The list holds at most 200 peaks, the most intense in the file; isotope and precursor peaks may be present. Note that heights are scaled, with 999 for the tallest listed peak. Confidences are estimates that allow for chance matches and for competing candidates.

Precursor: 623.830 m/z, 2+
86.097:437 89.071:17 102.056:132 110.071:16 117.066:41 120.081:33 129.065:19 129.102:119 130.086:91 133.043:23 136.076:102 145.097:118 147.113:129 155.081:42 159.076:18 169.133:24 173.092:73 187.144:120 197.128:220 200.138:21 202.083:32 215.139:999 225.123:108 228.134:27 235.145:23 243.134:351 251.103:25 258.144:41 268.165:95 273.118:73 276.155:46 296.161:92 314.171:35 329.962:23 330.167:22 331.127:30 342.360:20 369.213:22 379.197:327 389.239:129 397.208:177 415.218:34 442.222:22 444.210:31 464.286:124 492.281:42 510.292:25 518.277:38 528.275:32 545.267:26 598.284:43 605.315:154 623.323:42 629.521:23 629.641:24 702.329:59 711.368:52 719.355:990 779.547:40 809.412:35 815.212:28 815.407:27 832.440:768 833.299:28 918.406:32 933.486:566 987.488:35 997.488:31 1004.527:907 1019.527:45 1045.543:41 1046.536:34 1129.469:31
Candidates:
1. ELATINSELEK, probability 0.99
Modified residues: none; Observed mass: 1245.645 Da; Stretches of unproven order: E1-L2
Peak annotations: 147.113 = y1 +K, 276.155 = y2 +E, 389.239 = y3 +L, 518.277 = y4 +E, 605.315 = y5 +S, 719.355 = y6 +N, 832.440 = y7 +I, 933.486 = y8 +T, 1004.527 = y9 +A, 243.134 = b2 +EL, 314.171 = b3 +A, 415.218 = b4 +T, 129.102 = y1-H2O, 130.086 = y1-NH3, 258.144 = y2-H2O, 702.329 = y6-NH3, 815.407 = y7-NH3, 225.123 = b2-H2O, 296.161 = b3-H2O, 397.208 = b4-H2O, 510.292 = b5-H2O, 711.368 = b7-H2O, 102.056 = a1, 215.139 = a2, 145.097 = int(AT-CO), 155.081 = int(AT-H2O), 173.092 = int(AT), 200.138 = int(IN-CO), 202.083 = int(NS), 228.134 = int(IN), 330.167 = int(SEL), 331.127 = int(NSE), 444.210 = int(INSE), 86.097 = imm(L/I)

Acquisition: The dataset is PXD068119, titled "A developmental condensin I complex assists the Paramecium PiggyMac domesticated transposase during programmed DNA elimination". Sample: Paramecium tetraurelia. For digestion, trypsin was used. Acquisition was done on timsTOF Pro 2.